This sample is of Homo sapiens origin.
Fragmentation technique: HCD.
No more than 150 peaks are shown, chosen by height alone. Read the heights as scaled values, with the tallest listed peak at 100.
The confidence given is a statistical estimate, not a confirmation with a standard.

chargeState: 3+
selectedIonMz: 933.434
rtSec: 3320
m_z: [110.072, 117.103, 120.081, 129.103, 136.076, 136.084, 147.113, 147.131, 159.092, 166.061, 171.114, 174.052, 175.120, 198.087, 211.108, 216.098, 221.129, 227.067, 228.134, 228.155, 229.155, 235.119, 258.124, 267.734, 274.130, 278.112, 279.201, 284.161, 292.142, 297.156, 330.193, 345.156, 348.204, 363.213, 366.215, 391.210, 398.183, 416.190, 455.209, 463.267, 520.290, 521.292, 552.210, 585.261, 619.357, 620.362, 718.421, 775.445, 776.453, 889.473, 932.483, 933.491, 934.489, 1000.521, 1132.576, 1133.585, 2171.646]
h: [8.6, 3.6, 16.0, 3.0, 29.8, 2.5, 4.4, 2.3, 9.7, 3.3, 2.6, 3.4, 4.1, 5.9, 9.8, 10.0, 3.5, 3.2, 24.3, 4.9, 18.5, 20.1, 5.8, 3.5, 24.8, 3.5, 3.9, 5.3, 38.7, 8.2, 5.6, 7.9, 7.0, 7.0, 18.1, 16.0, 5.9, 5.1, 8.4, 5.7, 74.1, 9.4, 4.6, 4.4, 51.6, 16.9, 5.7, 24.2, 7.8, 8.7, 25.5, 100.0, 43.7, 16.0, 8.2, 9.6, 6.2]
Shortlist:
1. VQSAWAGYYDYNTFDQNGVVGPHPL (90%)
Mods: none | Calculated mass: 2797.2772 Da | Cleavages seen: 9 of 24 | Protein match: FAD-dependent oxidoreductase domain-containing protein 1 (FOXRED1, Q96CU9) | Residues: 403-427 | Taxon: Homo sapiens
What each peak is: immonium H 110.072, immonium F 120.081, immonium Y 136.076, immonium W 159.092, internal QS-H2O 198.087, b2-NH3 211.108, internal QS 216.098, b2 228.134, y2 229.155, internal PH 235.119, internal AW 258.124, internal YN 278.112, internal GPH 292.142, b3-H2O 297.156, internal SAW 345.156, y3-H2O 348.204, y3 366.215, internal VGPH 391.210, internal SAWA 416.190, y4 463.267, y5 520.290, y5 iso1 521.292, y6 619.357, y6 iso1 620.362, y7 718.421, y8 775.445, y8 iso1 776.453, y10-NH3 1000.521, y11 1132.576, y11 iso1 1133.585